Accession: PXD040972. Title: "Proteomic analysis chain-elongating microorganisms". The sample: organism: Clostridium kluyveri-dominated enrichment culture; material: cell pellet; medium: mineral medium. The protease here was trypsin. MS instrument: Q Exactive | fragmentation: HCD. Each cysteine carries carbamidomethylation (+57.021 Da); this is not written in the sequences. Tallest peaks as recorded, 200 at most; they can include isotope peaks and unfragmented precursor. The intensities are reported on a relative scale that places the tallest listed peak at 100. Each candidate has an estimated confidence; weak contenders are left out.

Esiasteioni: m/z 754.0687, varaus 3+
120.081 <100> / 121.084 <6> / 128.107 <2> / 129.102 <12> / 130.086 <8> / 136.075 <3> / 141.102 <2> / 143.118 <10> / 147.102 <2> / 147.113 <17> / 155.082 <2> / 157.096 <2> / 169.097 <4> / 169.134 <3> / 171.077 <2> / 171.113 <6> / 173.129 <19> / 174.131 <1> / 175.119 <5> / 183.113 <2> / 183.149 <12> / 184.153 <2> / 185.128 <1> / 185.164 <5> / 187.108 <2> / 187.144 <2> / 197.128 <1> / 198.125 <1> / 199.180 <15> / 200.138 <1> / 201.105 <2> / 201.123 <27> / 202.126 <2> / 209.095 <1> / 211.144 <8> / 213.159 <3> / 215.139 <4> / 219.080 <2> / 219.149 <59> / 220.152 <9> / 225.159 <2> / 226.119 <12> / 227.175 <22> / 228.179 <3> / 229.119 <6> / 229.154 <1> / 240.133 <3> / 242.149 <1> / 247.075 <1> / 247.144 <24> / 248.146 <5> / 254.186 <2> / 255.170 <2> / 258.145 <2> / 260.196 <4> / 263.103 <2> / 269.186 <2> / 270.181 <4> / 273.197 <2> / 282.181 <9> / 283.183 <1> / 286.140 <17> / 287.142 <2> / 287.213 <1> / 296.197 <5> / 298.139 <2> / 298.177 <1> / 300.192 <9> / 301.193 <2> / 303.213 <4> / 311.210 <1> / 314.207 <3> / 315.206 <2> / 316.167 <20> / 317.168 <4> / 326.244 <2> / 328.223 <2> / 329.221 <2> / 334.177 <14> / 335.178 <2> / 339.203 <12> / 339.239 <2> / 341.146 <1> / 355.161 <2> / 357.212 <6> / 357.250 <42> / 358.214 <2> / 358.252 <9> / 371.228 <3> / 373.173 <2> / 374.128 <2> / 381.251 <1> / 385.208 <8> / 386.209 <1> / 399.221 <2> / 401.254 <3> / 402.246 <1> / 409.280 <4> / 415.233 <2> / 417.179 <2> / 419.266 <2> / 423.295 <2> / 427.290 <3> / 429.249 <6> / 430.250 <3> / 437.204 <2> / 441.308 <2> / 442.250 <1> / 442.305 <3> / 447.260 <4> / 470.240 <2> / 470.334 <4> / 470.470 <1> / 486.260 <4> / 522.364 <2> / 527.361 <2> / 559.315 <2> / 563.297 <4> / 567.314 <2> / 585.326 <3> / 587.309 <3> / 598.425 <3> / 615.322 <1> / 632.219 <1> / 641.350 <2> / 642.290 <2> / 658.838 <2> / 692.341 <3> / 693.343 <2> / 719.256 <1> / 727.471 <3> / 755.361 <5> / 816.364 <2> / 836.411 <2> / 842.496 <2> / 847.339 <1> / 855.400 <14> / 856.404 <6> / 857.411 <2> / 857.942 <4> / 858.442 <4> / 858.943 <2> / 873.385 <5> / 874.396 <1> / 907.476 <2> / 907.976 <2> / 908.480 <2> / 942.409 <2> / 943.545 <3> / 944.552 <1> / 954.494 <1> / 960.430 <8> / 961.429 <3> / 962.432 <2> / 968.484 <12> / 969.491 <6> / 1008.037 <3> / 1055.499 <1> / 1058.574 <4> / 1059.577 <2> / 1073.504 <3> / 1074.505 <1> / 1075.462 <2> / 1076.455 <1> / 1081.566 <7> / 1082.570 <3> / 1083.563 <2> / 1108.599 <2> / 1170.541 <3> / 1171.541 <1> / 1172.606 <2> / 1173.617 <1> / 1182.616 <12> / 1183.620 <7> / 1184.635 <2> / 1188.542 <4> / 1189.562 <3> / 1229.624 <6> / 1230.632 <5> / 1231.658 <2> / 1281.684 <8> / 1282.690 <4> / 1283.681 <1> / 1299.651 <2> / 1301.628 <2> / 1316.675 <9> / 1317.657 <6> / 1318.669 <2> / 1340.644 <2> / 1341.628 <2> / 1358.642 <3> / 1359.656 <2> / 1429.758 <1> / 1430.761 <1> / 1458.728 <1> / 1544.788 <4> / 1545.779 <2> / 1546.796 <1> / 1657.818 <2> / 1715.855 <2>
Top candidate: FVSLVGIDLSGNDTDEKIPIK, strong, 90%
Calculated mass: 2259.1998 Da
Precursor error: -6.9 ppm
Cleavages seen: 18 of 20
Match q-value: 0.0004
Residues whose order the peaks leave open: F1-V2, G6-I7
Marked peaks:
120.08	immonium F
121.08	immonium F 13C
129.10	y1-H2O
130.09	y1-NH3
143.12	int GI-CO
147.11	y1
157.10	int VG
169.10	int VS-H2O
171.11	int GI
173.13	int SL-CO
174.13	int SL-CO 13C
183.11	int SL-H2O
183.15	int IP-CO
184.15	int IP-CO 13C
185.16	int LV-CO
187.11	int VS
201.12	int SL
202.13	int SL 13C
211.14	int IP
213.16	int LV
219.15	a2
220.15	a2 13C
229.12	int ID
240.13	int EK-H2O
247.14	b2
248.15	b2 13C
258.15	int EK
260.20	y2
270.18	int LVG
282.18	int VSL-H2O
283.18	int VSL-H2O 13C
286.14	int GID
287.14	int GID 13C
300.19	int VSL
301.19	int VSL 13C
316.17	b3-H2O
317.17	b3-H2O 13C
334.18	b3
335.18	b3 13C
339.24	y3-H2O
355.16	int DEK-H2O
357.21	int SLVG
357.25	y3
358.21	int SLVG 13C
358.25	y3 13C
371.23	int EKI
373.17	int DEK
374.13	int SGND
385.21	int VGID
386.21	int VGID 13C
399.22	int GIDL
419.27	a4
429.25	b4-H2O
430.25	b4-H2O 13C
447.26	b4
470.33	y4
598.43	y5
615.32	y11++
658.84	y12++
727.47	y6
842.50	y7
857.94	y16++
858.44	y16++ 13C
858.94	y16++ 13C2
907.48	y17++
907.98	y17++ 13C
908.48	y17++ 13C2
943.55	y8
944.55	y8 13C
1058.57	y9
1059.58	y9 13C
1172.61	y10
1173.62	y10 13C
1229.62	y11
1230.63	y11 13C
1299.65	b13-H2O
1316.68	y12
1317.66	b13
1318.67	b13 13C
1429.76	y13
1430.76	y13 13C
1544.79	y14
1545.78	y14 13C